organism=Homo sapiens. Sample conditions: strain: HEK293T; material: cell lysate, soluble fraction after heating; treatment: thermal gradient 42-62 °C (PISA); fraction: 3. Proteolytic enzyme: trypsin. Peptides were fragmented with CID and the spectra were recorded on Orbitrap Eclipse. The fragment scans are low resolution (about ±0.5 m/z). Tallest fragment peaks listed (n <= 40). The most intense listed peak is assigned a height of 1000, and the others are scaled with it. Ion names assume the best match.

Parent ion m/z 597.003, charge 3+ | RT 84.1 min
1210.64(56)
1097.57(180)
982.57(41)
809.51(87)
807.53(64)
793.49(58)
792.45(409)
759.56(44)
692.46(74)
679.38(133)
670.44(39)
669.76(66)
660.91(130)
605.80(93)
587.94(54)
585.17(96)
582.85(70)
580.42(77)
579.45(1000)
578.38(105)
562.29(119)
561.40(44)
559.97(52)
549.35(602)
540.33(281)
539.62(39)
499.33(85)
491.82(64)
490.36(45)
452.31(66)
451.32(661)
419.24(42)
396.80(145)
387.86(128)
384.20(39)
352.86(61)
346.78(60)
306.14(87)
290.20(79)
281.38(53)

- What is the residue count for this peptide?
  10 residues.

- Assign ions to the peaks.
  451.32 → y1 +K(+304.21)
579.45 → y2 +Q
290.20 → y2++
692.46 → y3 +L
346.78 → y3++
807.53 → y4 +D
982.57 → b6
491.82 → b6++
1097.57 → b7 +D
549.35 → b7++
1210.64 → b8 +L
561.40 → y2-H2O
540.33 → b7-H2O++
660.91 → b9-H2O++
562.29 → b2-H2O or y2-NH3
605.80 → b8++ or y8++
452.31 → y1 isotope

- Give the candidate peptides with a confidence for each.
  (+304.21)-QFTSVDDLQK(+304.21)
Chance of being right: 0.99

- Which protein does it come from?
  Zinc finger protein 521 (ZNF521, Q96K83), residues 702 to 711.